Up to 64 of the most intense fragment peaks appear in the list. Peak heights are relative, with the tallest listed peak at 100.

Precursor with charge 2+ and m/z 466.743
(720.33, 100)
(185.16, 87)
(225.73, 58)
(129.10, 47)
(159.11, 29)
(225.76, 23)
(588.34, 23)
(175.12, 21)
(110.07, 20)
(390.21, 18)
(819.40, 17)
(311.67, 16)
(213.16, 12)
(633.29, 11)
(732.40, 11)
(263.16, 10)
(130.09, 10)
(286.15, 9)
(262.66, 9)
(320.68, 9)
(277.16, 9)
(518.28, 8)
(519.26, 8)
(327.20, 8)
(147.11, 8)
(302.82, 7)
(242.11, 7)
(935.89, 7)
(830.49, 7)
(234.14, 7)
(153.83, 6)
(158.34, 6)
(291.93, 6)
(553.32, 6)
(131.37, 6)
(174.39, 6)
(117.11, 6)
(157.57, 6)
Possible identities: {"LVSNESQR": 0.99}
Elemental formula: C37H65N13O15; Monoisotopic mass: 931.4723 Da; Cleavages seen: 6 of 7; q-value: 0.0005; Protein: Nondiscriminating glutamyl-tRNA synthetase EARS2, mitochondrial (EARS2, Q5JPH6); Organism: Homo sapiens; Precursor neutral mass: 931.471 Da
Interpreted peaks:
(720.33, 100) "y6"
(185.16, 87) "a2"
(225.73, 58) "?"
(129.10, 47) "?"
(159.11, 29) "?"
(225.76, 23) "?"
(588.34, 23) "?"
(175.12, 21) "y1"
(110.07, 20) "?"
(390.21, 18) "y3"
(819.40, 17) "y7"
(311.67, 16) "?"
(213.16, 12) "b2"
(633.29, 11) "y5"
(732.40, 11) "?"
(263.16, 10) "?"
(130.09, 10) "?"
(286.15, 9) "y2-NH3"
(262.66, 9) "?"
(320.68, 9) "?"
(277.16, 9) "?"
(518.28, 8) "?"
(519.26, 8) "y4"
(327.20, 8) "?"
(147.11, 8) "?"
(302.82, 7) "?"
(242.11, 7) "?"
(935.89, 7) "?"
(830.49, 7) "?"
(234.14, 7) "?"
(153.83, 6) "?"
(158.34, 6) "?"
(291.93, 6) "?"
(553.32, 6) "?"
(131.37, 6) "?"
(174.39, 6) "?"
(117.11, 6) "?"
(157.57, 6) "?"

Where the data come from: The sample originates from Homo sapiens. The study introduces a peroxisome-targeted 3XHA epitope tag (PEROXO-Tag) and an anti-HA immunoprecipitation workflow for rapid isolation of peroxisomes from HEK293T cells, characterised by proteomics. Proteolysis was carried out with trypsin. Spectra were acquired by HCD fragmentation; the instrument was Q Exactive HF-X.